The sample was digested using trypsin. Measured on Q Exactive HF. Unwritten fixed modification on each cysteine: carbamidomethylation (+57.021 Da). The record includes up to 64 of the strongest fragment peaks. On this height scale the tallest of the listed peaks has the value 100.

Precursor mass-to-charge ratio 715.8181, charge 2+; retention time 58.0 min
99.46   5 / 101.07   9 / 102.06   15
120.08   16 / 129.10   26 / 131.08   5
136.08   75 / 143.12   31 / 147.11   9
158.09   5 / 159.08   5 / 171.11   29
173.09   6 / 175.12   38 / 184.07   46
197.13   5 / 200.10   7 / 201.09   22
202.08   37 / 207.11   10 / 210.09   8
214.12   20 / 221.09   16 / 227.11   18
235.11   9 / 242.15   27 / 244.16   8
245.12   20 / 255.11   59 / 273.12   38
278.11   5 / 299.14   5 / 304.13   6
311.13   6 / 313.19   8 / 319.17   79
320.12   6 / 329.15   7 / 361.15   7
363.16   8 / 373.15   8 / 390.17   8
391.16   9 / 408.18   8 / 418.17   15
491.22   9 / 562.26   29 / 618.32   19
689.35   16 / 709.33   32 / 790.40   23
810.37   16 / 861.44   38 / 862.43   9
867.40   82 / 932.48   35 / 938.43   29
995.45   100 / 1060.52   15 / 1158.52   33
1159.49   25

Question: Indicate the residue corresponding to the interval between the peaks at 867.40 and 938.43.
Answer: It works out to 71.03, which fits alanine (A) (residue mass 71.04).

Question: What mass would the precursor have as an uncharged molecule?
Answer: M = (m/z − 1.00728) × 2 = 1429.622 Da.

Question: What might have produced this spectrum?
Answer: {"GGSAYGAGTFAGDGSR": "confident, 99%"}

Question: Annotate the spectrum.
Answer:
| m/z | ion |
|---|---|
| 175.12 | y1 |
| 319.17 | y3 |
| 491.22 | y5 |
| 562.26 | y6 |
| 709.33 | y7 |
| 810.37 | y8 |
| 867.40 | y9 |
| 938.43 | y10 |
| 995.45 | y11 |
| 1158.52 | y12 |
| 202.08 | b3 |
| 273.12 | b4 |
| 158.09 | y1-NH3 |
| 245.12 | y2-NH3 |
| 184.07 | b3-H2O |
| 255.11 | b4-H2O |
| 418.17 | b5-H2O |
| 131.08 | int SA-CO |
| 159.08 | int SA |
| 207.11 | int AY-CO |
| 221.09 | int YG |
| 235.11 | int AY |
| 363.16 | int AYGA |
| 391.16 | int FAGD |
| 120.08 | imm. F |
| 136.08 | imm. Y |

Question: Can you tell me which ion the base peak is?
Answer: The m/z 995.45 peak is y11, meaning the last 11 residues (GAGTFAGDGSR), charge 1+.

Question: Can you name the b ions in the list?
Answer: b3 and b4.